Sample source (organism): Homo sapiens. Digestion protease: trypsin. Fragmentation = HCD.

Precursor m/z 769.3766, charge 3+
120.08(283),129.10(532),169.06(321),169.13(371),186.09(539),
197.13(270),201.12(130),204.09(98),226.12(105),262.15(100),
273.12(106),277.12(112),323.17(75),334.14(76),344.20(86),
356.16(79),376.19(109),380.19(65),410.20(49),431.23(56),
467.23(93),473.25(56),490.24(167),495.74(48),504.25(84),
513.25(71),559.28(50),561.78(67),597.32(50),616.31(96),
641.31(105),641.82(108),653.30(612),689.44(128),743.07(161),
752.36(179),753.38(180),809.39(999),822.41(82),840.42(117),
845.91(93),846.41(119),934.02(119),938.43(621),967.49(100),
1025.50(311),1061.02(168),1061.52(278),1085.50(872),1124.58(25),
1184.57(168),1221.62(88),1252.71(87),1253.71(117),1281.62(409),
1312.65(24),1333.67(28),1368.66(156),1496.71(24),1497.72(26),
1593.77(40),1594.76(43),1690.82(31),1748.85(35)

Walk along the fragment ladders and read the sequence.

The neutral mass calculated from the precursor m/z 769.3766 and charge 3+ is 2305.108 Da.

y series read C-terminus first; origin at water plus a proton (19.018):
y2 262.15: +243.13 = perhaps D + K, or R + S (order unknown)
y3 376.19: +114.04 = N
y4 490.24: +114.05 = N
y5 653.30: +163.06 = Y
y6 752.36: +99.06 = V
y7 809.39: +57.03 = G
y8 938.43: +129.04 = E
y9 1085.50: +147.07 = F
y10 1184.57: +99.07 = V
y11 1281.62: +97.05 = P
y12 1368.66: +87.04 = S
y13 1496.71: +128.05 = Q
y14 1593.77: +97.06 = P
y15 1690.82: +97.05 = P
What remains between the final y ion and the whole peptide (MH+)? 615.30 = an unassigned stretch

The b-ion series, read from the N-terminus, with a start of 1.007 (one proton):
b2 186.09: +185.08 = perhaps A + N, or G + Q (order unknown)
b3 273.12: +87.03 = S
b 559.28: +286.16 = an unassigned stretch
b 616.31: +57.03 = G
b 1025.50: +409.19 = an unassigned stretch
b 1221.62: +196.12 = perhaps P + V (order unknown)

What the steps support is [gap 185.08]S[gap 286.16]GPPQSPVFEGVYNN[gap 243.13]; they leave the rest open.

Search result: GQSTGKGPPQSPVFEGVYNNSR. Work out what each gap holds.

- GQ: calculated 185.080, observed 185.08
- TGK: calculated 286.164, observed 286.16
- SR: calculated 243.133, observed 243.13
The peptide's calculated mass is 2305.109 Da.

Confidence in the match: 99%
Identified fragments: 120.08 (imm. F) | 169.06 (b2-NH3) | 169.13 (internal PV-CO) | 186.09 (b2) | 197.13 (internal PV) | 226.12 (internal PQ) | 262.15 (y2) | 273.12 (b3) | 277.12 (internal FE) | 323.17 (internal PPQ) | 334.14 (internal FEG) | 344.20 (internal PVF) | 356.16 (b4-H2O) | 376.19 (y3) | 380.19 (internal GPPQ) | 410.20 (internal PPQS) | 431.23 (internal SPVF) | 490.24 (y4) | 504.25 (b11-H2O^2) | 513.25 (b11^2) | 559.28 (b6) | 561.78 (b12^2) | 616.31 (b7) | 641.31 (y11^2) | 641.82 (y11^2 iso1) | 653.30 (y5) | 752.36 (y6) | 809.39 (y7) | 845.91 (y15^2) | 846.41 (y15^2 iso1) | 938.43 (y8) | 1025.50 (b11) | 1061.02 (y20^2) | 1061.52 (y20^2 iso1) | 1085.50 (y9) | 1184.57 (y10) | 1221.62 (b13) | 1281.62 (y11) | 1368.66 (y12) | 1496.71 (y13) | 1497.72 (y13 iso1) | 1593.77 (y14) | 1594.76 (y14 iso1) | 1690.82 (y15)